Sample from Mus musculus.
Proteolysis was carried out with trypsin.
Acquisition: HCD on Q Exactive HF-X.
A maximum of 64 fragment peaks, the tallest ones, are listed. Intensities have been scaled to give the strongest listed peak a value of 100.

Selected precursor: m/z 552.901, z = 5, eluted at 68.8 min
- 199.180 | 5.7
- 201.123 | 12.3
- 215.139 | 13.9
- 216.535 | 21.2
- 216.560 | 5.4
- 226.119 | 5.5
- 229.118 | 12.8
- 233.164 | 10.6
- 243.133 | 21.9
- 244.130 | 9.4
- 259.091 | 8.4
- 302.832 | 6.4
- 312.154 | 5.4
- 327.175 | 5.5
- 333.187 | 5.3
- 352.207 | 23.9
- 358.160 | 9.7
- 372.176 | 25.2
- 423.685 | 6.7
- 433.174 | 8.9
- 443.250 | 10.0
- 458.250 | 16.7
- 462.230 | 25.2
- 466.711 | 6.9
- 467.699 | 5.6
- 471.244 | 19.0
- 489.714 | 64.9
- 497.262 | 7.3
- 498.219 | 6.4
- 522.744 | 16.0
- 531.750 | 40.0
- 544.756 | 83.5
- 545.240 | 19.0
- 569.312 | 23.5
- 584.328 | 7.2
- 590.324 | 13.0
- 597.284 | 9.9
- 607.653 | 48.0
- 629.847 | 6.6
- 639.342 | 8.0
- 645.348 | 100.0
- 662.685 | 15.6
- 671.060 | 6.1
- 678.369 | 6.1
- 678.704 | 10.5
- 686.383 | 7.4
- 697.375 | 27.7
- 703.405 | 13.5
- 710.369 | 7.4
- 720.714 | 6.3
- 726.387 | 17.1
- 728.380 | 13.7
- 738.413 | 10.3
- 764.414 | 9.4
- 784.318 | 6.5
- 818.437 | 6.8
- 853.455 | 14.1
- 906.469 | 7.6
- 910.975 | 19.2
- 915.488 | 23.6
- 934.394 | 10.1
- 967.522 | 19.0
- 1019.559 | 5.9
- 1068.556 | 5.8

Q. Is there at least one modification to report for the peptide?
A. None.

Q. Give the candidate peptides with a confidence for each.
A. IEEVLSGVLDTELRYKPDLKEASR (prob. 99%)

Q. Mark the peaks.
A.
internal-LS	201.123
a2	215.139
internal-SGV-H2O	226.119
internal-EV	229.118
b2	243.133
internal-SGV	244.130
internal-EE	259.091
y3	333.187
y6 2+	352.207
internal-EEV	358.160
b3	372.176
a4	443.250
y8 2+	458.250
y4	462.230
b4	471.244
y14 3+	569.312
b5	584.328
y5	590.324
y15 3+	607.653
y16 3+	645.348
y17 3+	678.369
y17 3+ isotope	678.704
y6-NH3	686.383
y18 3+	697.375
y6	703.405
b7-H2O	710.369
y19 3+	726.387
b7	728.380
y12 2+	738.413
y7	818.437
y14 2+	853.455
y15 2+	910.975
y8	915.488
y16 2+	967.522

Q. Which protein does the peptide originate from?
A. Protein SON (Son, Q9QX47), residues 65 to 88.

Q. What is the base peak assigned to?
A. At m/z 645.348 the ion is y16 3+, which denotes the last 16 residues (LDTELRYKPDLKEASR), charge 3+.

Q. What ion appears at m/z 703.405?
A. m/z 703.405 represents y6, namely the last 6 residues (LKEASR), charge 1+.